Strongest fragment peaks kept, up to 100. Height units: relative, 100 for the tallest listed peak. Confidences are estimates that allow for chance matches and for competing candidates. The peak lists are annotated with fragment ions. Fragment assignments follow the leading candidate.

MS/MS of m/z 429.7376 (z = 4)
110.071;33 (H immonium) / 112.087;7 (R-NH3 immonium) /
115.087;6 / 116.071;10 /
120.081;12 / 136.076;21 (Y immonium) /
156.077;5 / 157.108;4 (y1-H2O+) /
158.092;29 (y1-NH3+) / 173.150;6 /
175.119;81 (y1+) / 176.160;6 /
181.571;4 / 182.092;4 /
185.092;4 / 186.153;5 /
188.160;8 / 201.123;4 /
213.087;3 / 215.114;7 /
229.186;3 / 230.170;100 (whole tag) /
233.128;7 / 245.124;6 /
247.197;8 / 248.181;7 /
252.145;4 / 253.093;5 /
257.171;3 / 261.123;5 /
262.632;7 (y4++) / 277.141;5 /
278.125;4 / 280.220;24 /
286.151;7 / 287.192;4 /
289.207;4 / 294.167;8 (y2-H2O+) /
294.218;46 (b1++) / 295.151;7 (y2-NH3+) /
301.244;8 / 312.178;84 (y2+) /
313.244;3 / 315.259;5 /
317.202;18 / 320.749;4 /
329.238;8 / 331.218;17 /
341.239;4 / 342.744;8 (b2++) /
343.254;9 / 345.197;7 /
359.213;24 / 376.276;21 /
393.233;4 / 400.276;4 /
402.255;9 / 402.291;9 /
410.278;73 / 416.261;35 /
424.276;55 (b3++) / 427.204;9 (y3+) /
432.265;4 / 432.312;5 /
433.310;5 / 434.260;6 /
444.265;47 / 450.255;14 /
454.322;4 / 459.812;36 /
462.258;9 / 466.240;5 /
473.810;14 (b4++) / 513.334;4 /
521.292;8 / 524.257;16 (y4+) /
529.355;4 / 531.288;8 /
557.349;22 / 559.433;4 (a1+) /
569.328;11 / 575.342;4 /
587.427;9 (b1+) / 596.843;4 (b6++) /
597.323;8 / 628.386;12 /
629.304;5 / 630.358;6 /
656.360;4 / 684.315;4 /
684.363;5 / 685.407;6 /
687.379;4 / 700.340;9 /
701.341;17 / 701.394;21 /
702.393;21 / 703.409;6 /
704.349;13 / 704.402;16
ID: [+229.1629]-K[+229.1629]PYVMDPDHR
Confidence: 0.99
Not ruled out: n/a
Elemental formula: C71[13C]8H124N18[15N]2O20S
Calculated monoisotopic mass: 1714.9231 Da
Mass error: -1.0 ppm
Bond coverage: 8 of 9
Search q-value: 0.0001
Protein match: AP-3 complex subunit beta-2 (Ap3b2, Q9JME5)
Taxon: Mus musculus
Measured neutral mass: 1714.921 Da

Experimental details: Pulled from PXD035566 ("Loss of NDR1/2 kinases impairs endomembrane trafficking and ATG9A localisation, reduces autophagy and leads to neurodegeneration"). The sample under study is from Mus musculus. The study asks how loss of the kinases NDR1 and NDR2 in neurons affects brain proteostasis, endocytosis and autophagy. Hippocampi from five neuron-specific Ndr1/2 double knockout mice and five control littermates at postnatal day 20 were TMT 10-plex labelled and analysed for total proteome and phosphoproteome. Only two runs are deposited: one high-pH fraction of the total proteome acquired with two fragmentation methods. Sample details: strain: C57BL/6J background; material: hippocampus; time: postnatal day 20; extract: total proteome (phospho-enrichment flow-through), high-pH reversed-phase fraction; tmt mix: 5 control and 5 Ndr1/2 double knockout hippocampi; fraction: high-pH fraction 4. The digest was prepared with trypsin. Setup: Orbitrap Eclipse, HCD.